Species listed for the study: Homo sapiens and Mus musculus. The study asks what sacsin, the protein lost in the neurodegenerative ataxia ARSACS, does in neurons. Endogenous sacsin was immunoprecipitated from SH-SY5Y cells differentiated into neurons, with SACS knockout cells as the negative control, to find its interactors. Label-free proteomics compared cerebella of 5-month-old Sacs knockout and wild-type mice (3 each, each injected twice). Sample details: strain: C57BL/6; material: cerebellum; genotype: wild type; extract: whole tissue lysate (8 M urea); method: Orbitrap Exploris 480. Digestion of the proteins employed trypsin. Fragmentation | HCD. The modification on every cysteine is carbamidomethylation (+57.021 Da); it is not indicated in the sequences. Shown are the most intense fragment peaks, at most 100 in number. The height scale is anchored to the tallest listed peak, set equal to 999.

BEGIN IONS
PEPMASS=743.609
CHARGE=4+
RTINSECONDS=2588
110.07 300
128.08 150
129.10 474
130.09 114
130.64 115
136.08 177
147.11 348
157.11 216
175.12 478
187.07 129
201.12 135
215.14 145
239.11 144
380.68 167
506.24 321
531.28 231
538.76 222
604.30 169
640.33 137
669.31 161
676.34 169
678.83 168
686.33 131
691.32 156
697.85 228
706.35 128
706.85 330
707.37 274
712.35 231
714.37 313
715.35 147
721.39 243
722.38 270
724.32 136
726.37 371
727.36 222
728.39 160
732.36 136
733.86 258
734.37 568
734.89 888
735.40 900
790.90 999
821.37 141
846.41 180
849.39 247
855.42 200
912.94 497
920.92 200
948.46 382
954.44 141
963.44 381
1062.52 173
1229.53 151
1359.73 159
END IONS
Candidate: RSSSAMASANLADEPAPDVEAEDGRLGVR
Estimated confidence: very likely, 90%
Chemical formula: C120H199N39O47S
Monoisotopic mass: 2970.4101 Da
Share of listed intensity explained: 34%
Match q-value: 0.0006
Observed mass: 2970.407 Da
Stretches of unproven order: R1-A7, S8-A9, P15-A16, P17-V28
Peak identities:
ion	m/z
y1-H2O	157.11
y1	175.12
b8-H2O(2+)	380.68
b11(2+)	538.76
b7	691.32
y13-H2O(2+)	697.85
y13(2+)	706.85
y14-NH3(2+)	733.86
y15(2+)	790.90
y16-H2O(2+)	846.41
b9	849.39
y16(2+)	855.42
y17(2+)	912.94
y18(2+)	948.46
b10	963.44